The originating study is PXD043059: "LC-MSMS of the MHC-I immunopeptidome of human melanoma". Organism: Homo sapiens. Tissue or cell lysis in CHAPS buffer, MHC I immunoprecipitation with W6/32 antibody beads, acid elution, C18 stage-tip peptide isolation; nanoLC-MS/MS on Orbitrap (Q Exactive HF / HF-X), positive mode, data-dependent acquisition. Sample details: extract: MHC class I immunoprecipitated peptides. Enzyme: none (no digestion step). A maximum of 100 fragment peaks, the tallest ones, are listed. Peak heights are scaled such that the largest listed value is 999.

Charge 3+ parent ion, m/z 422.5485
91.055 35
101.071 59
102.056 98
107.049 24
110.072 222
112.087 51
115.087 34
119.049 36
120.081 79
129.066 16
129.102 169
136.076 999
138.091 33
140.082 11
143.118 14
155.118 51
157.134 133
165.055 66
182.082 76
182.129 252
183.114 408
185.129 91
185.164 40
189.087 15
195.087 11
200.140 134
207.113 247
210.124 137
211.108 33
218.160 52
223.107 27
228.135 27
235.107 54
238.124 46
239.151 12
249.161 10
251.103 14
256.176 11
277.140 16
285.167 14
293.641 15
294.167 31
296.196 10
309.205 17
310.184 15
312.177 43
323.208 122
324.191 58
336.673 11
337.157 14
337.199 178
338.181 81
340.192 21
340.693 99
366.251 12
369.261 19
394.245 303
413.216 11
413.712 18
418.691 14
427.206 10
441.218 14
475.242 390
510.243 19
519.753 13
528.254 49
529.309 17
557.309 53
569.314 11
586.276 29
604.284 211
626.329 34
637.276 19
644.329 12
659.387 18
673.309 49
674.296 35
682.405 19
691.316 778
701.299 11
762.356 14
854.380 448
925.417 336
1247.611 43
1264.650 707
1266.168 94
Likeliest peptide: QVIAYSEHRY
Est. probability: 0.99
Next best: nothing close
Calculated monoisotopic mass: 1264.6200 Da; Mass error: +2.9 ppm; Bonds covered: 8 of 9; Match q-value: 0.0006; Protein match: tRNA N6-adenosine threonylcarbamoyltransferase (OSGEP, Q9NPF4); Position in protein: 137-146; Protein's organism: Homo sapiens; Order not fixed by the main ion series: Q1-V2
Ion assignments: y1 at 182.082, y2 at 338.181, y3 at 475.242, y3^2 at 238.124, y4 at 604.284, y5 at 691.316, y6 at 854.380, y7 at 925.417, y8^2 at 519.753, b2 at 228.135, y4-H2O at 586.276, y4-H2O^2 at 293.641, y5-H2O at 673.309, y5-NH3 at 674.296, y5-H2O^2 at 337.157, y6-H2O^2 at 418.691, b2-H2O at 210.124, b2-NH3 at 211.108, b3-H2O at 323.208, b3-NH3 at 324.191, b4-H2O at 394.245, b5-H2O at 557.309, a1 at 101.071, a2 at 200.140, int IA-CO at 157.134, int IA at 185.129, int AY-CO at 207.113, int YS-CO at 223.107, int AY at 235.107, int YS at 251.103, int HR at 294.167, int SEHR at 510.243, imm(E) at 102.056, imm(H) at 110.072, imm(R-NH3) at 112.087, imm(Y) at 136.076